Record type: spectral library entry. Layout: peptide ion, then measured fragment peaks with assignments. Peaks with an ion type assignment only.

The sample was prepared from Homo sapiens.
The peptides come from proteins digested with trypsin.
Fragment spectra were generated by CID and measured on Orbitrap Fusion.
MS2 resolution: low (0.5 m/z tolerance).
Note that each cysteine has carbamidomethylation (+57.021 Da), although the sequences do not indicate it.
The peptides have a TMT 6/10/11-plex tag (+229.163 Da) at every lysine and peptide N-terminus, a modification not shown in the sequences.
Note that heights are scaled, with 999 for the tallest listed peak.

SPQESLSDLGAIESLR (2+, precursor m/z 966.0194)
686.4	139	y13-H2O^2+
745.3	187	y7
858.5	999	y8
871.5	139	b6
957.0	183	precursor-H2O^2+
1060.5	175	y10
1073.5	680	b8
1074.4	167	b8 13C
1173.7	266	y11
1186.6	164	b9
1260.7	278	y12
1314.7	189	b11
1556.8	194	b13
1614.8	498	y15
P(correct): 0.99